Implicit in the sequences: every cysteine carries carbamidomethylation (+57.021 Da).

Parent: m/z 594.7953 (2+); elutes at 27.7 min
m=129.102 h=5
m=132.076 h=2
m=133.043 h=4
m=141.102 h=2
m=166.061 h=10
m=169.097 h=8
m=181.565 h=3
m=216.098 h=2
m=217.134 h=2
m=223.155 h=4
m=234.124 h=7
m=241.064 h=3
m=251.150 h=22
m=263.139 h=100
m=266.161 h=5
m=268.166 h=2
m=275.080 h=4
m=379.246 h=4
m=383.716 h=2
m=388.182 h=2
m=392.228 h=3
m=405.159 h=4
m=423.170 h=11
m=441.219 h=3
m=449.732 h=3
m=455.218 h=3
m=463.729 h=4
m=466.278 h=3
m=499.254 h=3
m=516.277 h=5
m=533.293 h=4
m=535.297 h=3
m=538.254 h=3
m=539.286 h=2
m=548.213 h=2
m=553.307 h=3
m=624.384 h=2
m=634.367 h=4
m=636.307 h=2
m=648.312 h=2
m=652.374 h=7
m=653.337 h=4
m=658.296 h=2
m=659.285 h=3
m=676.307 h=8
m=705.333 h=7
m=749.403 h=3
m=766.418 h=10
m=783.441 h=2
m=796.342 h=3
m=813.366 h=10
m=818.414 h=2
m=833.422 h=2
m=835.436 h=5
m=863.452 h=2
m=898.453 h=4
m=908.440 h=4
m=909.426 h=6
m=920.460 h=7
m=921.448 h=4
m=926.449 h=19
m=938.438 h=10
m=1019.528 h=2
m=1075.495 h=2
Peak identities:
  133.043 C(cam) immonium
  223.155 a2
  251.150 b2
  263.139 y2
  266.161 internal HK
  275.080 internal NC
  379.246 b3
  383.716 b7^2
  388.182 internal SSVN
  405.159 y3-H2O
  423.170 y3
  455.218 b8-NH3^2
  463.729 b8^2
  466.278 b4
  535.297 b5-H2O
  538.254 y9^2
  553.307 b5
  624.384 a6
  634.367 b6-H2O
  652.374 b6
  766.418 b7
  898.453 a8
  908.440 b8-H2O
  909.426 b8-NH3
  926.449 b8
  938.438 y8
  1075.495 y9
First choice: IHKSSVNCPF (0.99)
Formula: C52H81N15O15S
Precursor mass error: +0.3 ppm
Explained intensity: 63%
Bond coverage: 8 of 9
Organism: Homo sapiens
Neutral mass: 1187.576 Da

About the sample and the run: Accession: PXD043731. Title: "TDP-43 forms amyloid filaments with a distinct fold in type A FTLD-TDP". The specimen is from Homo sapiens. The enzyme used for digestion was chymotrypsin. Mass spectrometer: Orbitrap Eclipse. Fragmentation method: HCD.